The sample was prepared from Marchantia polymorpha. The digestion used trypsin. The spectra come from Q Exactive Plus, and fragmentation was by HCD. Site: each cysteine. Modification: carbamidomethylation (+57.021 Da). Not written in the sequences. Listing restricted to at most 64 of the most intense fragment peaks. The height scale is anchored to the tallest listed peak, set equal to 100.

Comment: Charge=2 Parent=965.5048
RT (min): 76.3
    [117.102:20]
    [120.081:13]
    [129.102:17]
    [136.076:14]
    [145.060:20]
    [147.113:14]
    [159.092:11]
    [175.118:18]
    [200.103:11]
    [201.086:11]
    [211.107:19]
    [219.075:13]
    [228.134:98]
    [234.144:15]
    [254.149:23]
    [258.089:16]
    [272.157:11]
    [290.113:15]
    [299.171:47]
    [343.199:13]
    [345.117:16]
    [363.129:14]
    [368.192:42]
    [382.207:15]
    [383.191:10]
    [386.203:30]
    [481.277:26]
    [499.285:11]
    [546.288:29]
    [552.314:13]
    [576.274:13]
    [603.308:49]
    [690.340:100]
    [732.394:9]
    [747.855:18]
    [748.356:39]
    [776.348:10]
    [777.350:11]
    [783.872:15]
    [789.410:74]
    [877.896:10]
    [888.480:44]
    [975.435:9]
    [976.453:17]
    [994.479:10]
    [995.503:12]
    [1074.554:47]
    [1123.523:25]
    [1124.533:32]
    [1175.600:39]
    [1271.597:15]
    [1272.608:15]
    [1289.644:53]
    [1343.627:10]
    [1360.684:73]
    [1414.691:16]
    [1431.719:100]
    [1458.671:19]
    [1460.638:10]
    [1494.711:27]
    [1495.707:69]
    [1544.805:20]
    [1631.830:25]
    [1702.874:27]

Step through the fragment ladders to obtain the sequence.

Taking the precursor at m/z 965.5048 with its charge of 2+, we get a neutral mass of 1928.995 Da.

y series, read from the C-terminus, starting from water plus a proton (19.018):
y1 147.113: +128.095 = K
y2 234.144: +87.031 = S
y(n) 546.288: +312.144 = unidentified residues
y(n) 603.308: +57.020 = G
y(n) 690.340: +87.032 = S
y(n) 789.410: +99.070 = V
y(n) 888.480: +99.070 = V
y(n) 1074.554: +186.074 = W
y(n) 1175.600: +101.046 = T
y(n) 1289.644: +114.044 = N
y(n) 1360.684: +71.040 = A
y(n) 1431.719: +71.035 = A
y(n) 1544.805: +113.086 = L/I
y(n) 1631.830: +87.025 = S
y(n) 1702.874: +71.044 = A
Last y ion to whole peptide (MH+): 227.13 = a gap that could be A + R, or L/I + N, or Q + V

b fragments, read from the N-terminus, starting with one proton (1.007):
b2 228.134: +227.127 = a gap that could be A + R, or L/I + N, or Q + V
b3 299.171: +71.037 = A
b4 386.203: +87.032 = S
b5 499.285: +113.082 = L/I

From these steps alone: {227.127}ASLAANTWVVSG{312.144}SK. Read L as L or I.

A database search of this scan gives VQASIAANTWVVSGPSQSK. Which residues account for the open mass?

227.127: VQ, 227.127 by calculation
312.144: PSQ, 312.143 by calculation
Peptide mass: 1928.996 Da (calculated).

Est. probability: 99%
Marked peaks: y14 at 1431.719, y7 at 690.340, b2 at 228.134, y8 at 789.410, y13 at 1360.684, y12 at 1289.644, y6 at 603.308, y10 at 1074.554, b3 at 299.171, y9 at 888.480, b4-H2O at 368.192, y11 at 1175.600, b4 at 386.203, y5 at 546.288, y17 at 1702.874, b5-H2O at 481.277, y16 at 1631.830, int. ASI-H2O at 254.149, y15 at 1544.805, int. SG at 145.060, b2-NH3 at 211.107, y1-H2O at 129.102, y14-NH3 at 1414.691, y12-NH3 at 1272.608, y2 at 234.144, y1 at 147.113, b6-H2O at 552.314, int. ASIA at 343.199, int. ASI at 272.157, int. QA at 200.103, Imm-W at 159.092, b5 at 499.285